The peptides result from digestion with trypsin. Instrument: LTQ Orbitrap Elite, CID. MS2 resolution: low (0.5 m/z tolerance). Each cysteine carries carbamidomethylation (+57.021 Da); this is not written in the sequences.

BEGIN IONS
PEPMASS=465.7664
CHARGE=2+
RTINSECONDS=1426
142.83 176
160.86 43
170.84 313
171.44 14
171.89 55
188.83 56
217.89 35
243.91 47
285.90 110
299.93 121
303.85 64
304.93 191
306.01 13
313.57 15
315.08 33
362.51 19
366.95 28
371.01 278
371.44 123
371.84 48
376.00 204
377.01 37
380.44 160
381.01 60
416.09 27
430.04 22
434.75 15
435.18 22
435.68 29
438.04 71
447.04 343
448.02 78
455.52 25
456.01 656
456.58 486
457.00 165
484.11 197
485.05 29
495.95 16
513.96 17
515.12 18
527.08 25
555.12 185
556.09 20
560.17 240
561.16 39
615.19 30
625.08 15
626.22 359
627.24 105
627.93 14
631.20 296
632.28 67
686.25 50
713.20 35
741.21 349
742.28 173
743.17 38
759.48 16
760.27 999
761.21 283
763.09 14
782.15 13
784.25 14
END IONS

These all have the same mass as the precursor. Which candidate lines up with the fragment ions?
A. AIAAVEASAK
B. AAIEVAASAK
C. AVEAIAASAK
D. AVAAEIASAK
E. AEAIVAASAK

Choice C, AVEAIAASAK. The matched b and y ions number 8 for A, 11 for B, 17 for C, 12 for D and 10 for E.

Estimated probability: 99%
Identified fragments:
| m/z | ion |
|---|---|
| 142.83 | a2 |
| 170.84 | b2 |
| 217.89 | y2 |
| 299.93 | b3 |
| 304.93 | y3 |
| 371.01 | b4 |
| 376.00 | y4 |
| 377.01 | y4 iso1 |
| 380.44 | y8 2+ |
| 447.04 | y5 |
| 448.02 | y5 iso1 |
| 456.58 | prec-H2O 2+ |
| 484.11 | b5 |
| 485.05 | b5 iso1 |
| 555.12 | b6 |
| 556.09 | b6 iso1 |
| 560.17 | y6 |
| 561.16 | y6 iso1 |
| 626.22 | b7 |
| 627.24 | b7 iso1 |
| 631.20 | y7 |
| 632.28 | y7 iso1 |
| 713.20 | b8 |
| 760.27 | y8 |
| 761.21 | y8 iso1 |
| 784.25 | b9 |